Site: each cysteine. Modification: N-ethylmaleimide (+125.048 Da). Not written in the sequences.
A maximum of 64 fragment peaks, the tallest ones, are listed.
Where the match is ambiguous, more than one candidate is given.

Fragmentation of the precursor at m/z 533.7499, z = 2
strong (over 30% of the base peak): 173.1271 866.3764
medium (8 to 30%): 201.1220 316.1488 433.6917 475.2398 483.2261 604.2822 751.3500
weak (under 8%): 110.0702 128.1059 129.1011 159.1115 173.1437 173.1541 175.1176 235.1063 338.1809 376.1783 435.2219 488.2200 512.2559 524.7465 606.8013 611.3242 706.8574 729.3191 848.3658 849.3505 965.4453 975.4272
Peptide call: TVDFEHYR
Confidence: 0.99
PTMs: none
Elemental formula: C48H67N13O15
Intensity explained: 93%
Bond coverage: 7 of 7
Precursor neutral mass: 1065.485 Da
Order not fixed by the main ion series: none
Peak labels:
110.0702,immonium H
173.1271,a_2
175.1176,y_1
201.1220,b_2
316.1488,b_3
338.1809,y_2
376.1783,y_5^2
433.6917,y_6^2
475.2398,y_3
483.2261,y_7^2
524.7465,prec-H2O^2
604.2822,y_4
729.3191,b_6
751.3500,y_5
848.3658,y_6-H2O
849.3505,y_6-NH3
866.3764,y_6
965.4453,y_7

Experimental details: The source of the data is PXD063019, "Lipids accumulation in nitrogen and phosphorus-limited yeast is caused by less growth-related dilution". Organisms in this study: Yarrowia lipolytica and Rhodotorula toruloides. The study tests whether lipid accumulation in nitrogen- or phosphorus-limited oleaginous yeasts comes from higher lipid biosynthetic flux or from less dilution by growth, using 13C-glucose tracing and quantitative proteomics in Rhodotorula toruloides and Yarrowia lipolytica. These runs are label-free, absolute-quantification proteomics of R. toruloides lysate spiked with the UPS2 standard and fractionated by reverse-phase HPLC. Recorded for this sample: strain: IFO0880; material: cells; method: label-free data-dependent acquisition, Orbitrap Fusion Lumos. The enzyme used for digestion was trypsin. The method of fragmentation was HCD.